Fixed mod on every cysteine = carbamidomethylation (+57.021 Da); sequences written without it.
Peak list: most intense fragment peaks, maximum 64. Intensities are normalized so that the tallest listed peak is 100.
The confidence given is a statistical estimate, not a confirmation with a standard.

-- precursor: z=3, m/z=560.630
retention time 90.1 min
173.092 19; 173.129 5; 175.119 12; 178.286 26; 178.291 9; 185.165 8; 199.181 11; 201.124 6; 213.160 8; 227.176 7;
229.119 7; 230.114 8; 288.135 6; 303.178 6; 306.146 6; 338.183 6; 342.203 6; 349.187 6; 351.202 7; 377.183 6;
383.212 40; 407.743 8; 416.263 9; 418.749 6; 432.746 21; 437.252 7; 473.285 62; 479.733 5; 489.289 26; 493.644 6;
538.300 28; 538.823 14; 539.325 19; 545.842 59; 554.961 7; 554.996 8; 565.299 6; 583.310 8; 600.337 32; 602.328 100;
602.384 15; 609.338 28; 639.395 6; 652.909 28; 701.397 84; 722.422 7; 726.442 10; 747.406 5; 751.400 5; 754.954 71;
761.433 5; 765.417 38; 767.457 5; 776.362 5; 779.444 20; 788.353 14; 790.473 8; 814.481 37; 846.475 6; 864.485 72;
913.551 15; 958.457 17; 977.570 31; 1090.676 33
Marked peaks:
* 175.119 = y1 +R
* 338.183 = y2 +Y
* 437.252 = y3 +V
* 538.300 = y4 +T
* 609.338 = y5 +A
* 722.422 = y6 +L
* 779.444 = y7 +G
* 227.176 = b2 +LI
* 342.203 = b3 +D
* 788.353 = b7
* 958.457 = b9 +IG
* 761.433 = y7-H2O
* 199.181 = a2
Interpretation: LIDMGEEIGLATVYR (0.90)
Modified residues: none
Monoisotopic mass: 1678.8600 Da
Share of listed intensity explained: 14%
Backbone bonds with an ion: 10 of 14
From protein: Ferric uptake regulation protein (fur, P0A9B1)
Residues: 43-57
Organism: Escherichia coli

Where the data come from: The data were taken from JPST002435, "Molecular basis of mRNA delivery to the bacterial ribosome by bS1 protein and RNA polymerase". The sample under study is from Escherichia coli. Recorded for this sample: fraction: peptide SEC fraction 9. Digestion of the proteins employed trypsin. The spectra come from Orbitrap Fusion Lumos, and fragmentation was by HCD.